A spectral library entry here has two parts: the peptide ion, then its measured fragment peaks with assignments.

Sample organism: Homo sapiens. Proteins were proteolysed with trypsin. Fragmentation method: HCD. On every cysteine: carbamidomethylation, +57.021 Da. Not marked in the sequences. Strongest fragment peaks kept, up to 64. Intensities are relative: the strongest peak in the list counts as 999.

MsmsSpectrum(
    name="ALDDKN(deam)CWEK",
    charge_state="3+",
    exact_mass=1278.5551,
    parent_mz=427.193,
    Mz=[102.055,104.053,110.072,120.081,129.102,130.065,130.086,136.076,137.104,137.117,147.113,155.128,157.134,159.091,166.053,173.092,183.113,185.057,185.128,187.145,197.129,199.180,201.087,201.124,208.953,215.139,221.128,226.119,233.165,242.159,244.129,249.160,258.145,276.157,277.156,357.185,359.029,363.682,369.200,402.179,433.197,462.237,474.186,476.236,480.244,482.269,488.226,490.710,531.266,539.220,548.225,562.289,591.261,593.297,601.315,604.766,610.313,622.265,642.302,660.304,704.360,737.292,738.323,739.342],
    I=[231,123,263,495,867,106,250,829,107,369,430,215,999,156,136,110,128,92,281,86,255,100,156,125,152,157,87,134,241,274,134,214,160,134,85,111,98,95,153,137,201,167,87,108,97,108,243,284,148,134,744,84,324,87,82,240,86,262,79,135,98,547,483,294],
    ion=["immonium E","","","","y1-H2O","","y1-NH3","","","","y1","","a2","immonium W","","","","","b2","","","","","","","","","","","","","","y2-H2O","y2","","","","","","","y6(2+)","y3","DDKN(deam) internal","","","","","y7(2+)","","y8-H2O(2+)","y8(2+)","","","","","y9(2+)","","y4","","","","y5","",""]
)
P(correct): 99%